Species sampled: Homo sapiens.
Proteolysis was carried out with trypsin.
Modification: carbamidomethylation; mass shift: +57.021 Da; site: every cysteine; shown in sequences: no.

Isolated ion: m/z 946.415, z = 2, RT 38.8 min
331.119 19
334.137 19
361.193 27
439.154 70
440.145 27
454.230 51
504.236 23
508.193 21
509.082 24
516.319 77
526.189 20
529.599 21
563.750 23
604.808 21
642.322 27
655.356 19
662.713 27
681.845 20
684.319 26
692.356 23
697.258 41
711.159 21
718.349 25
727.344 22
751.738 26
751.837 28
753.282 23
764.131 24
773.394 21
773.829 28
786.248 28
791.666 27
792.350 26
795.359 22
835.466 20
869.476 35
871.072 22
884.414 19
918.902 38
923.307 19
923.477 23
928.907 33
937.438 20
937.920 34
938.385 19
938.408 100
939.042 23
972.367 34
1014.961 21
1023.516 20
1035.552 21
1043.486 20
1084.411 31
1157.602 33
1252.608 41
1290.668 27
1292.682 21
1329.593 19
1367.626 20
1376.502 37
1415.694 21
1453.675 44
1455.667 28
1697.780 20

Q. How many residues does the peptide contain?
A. It has 16 residues.

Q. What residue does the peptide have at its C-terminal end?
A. R, arginine.

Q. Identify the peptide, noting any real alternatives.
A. GHEDSNGCINYEELVR, 99%

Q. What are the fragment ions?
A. b4+ (439.154); y4+ (516.319); b5+ (526.189); b7+ (697.258); y12-H2O++ (718.349); y12++ (727.344); b13++ (753.282); precursor-NH3++ (937.920); y8+ (1035.552); b10+ (1084.411); y10+ (1252.608); b12+ (1376.502); y12+ (1453.675)

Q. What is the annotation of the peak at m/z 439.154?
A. m/z 439.154 is b4+: the first 4 residues (GHED), charge 1+.

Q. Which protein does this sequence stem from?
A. Isoform Smooth muscle of Myosin light polypeptide 6 (MYL6, P60660-2), residues 131 to 146.